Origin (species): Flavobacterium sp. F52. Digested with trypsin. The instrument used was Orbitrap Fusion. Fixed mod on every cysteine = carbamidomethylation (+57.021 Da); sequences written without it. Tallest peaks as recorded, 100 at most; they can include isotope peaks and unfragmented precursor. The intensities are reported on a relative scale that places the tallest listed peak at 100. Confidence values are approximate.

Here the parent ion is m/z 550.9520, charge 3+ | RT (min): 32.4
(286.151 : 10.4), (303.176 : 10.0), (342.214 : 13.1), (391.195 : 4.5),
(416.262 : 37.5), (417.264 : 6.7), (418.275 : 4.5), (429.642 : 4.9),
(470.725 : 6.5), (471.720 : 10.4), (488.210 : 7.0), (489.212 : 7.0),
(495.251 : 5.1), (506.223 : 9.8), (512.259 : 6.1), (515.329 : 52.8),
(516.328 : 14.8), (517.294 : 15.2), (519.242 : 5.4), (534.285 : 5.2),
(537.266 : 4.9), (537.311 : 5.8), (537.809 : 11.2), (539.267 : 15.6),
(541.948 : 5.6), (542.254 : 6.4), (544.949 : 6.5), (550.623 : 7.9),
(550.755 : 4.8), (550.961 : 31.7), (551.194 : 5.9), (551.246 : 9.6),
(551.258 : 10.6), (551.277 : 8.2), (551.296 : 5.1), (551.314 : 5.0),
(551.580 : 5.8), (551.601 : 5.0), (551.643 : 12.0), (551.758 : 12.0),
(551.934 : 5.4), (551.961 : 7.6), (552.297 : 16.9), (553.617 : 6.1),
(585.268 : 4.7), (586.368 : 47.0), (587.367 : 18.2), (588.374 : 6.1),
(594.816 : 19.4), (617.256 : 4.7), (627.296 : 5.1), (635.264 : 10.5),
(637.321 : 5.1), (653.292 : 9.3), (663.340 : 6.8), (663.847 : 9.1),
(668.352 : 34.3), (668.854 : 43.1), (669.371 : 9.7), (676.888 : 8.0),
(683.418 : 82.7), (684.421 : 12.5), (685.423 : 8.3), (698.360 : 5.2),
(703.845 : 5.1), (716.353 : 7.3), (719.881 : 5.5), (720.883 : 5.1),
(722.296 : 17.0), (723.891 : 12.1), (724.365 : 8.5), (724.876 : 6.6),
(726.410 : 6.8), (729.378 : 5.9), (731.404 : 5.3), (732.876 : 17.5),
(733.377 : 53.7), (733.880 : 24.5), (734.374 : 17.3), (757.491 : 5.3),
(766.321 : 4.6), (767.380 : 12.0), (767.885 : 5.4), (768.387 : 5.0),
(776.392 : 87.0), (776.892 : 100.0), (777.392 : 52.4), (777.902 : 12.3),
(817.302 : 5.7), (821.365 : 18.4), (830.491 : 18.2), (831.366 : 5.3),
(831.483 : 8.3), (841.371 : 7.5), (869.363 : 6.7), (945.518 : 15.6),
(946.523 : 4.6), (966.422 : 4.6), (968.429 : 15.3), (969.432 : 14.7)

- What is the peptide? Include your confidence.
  {"VSEFDKDFPAVIQR": "99%"}

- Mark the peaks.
  - y2-NH3, 286.151
- y2, 303.176
- y6 2+, 342.214
- int. FDK, 391.195
- y3, 416.262
- y3 M+1, 417.264
- int. FDKD, 506.223
- y4, 515.329
- y4 M+1, 516.328
- y9 2+, 537.311
- prec-H2O 3+, 544.949
- y5, 586.368
- y5 M+1, 587.367
- y5 M+2, 588.374
- y10 2+, 594.816
- y11 2+, 668.352
- y11 2+ M+1, 668.854
- y6, 683.418
- y6 M+1, 684.421
- y6 M+2, 685.423
- y12-NH3 2+, 724.365
- y12 2+, 732.876
- y13-H2O 2+, 767.380
- y13-H2O 2+ M+1, 767.885
- y13-H2O 2+ M+2, 768.387
- y13 2+, 776.392
- y13 2+ M+1, 776.892
- y13 2+ M+2, 777.392
- b7, 821.365
- y7, 830.491
- y8, 945.518
- y8 M+1, 946.523
- b8, 968.429
- b8 M+1, 969.432

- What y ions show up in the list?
  y2, y3, y4, y5, y6, y7, y8, y9, y10, y11, y12 and y13.